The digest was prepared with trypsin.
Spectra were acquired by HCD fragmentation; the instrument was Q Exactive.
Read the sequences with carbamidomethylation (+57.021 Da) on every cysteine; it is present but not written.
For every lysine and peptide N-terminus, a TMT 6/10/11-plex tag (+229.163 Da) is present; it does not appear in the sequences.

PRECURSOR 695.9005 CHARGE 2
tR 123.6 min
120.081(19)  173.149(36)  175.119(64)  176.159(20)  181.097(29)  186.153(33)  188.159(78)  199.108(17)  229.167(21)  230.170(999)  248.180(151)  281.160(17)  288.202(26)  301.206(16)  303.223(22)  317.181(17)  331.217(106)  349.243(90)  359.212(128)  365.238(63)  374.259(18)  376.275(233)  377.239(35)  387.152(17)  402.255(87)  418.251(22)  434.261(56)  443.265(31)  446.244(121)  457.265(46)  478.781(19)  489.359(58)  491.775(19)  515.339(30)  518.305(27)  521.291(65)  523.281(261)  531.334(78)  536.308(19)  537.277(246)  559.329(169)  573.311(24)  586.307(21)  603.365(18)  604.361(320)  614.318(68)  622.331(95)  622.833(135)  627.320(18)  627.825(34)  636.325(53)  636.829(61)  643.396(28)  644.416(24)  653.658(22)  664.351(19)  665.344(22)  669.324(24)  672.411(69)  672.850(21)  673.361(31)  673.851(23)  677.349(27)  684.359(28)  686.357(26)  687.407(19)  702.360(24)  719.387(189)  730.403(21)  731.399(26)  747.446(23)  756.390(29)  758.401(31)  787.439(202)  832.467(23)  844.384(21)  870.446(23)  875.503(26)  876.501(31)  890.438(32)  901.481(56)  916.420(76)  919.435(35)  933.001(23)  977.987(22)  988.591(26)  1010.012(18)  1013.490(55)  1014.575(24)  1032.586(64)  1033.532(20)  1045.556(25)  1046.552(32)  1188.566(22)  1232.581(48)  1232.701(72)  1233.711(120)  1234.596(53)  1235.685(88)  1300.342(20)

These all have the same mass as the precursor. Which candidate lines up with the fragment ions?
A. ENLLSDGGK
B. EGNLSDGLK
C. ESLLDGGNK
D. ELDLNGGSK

Option C.

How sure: secure
Assigned peaks: 376.28 = y_1, 604.36 = y_4, 719.39 = y_5, 832.47 = y_6, 1032.59 = y_8, 359.21 = b_1, 446.24 = b_2, 559.33 = b_3, 672.41 = b_4, 787.44 = b_5, 901.48 = b_7, 702.36 = y_5-NH3, 1014.58 = y_8-H2O, 331.22 = a_1, 418.25 = a_2, 531.33 = a_3, 644.42 = a_4, 230.17 = tag ion
Likely co-fragmented peptide: TALQEEIK, charge 2, m/z 695.42; its peaks: 402.26 = b_2, 489.36 = y_2, 515.34 = b_3, 643.40 = b_4, 747.45 = y_4, 875.50 = y_5, 988.59 = y_6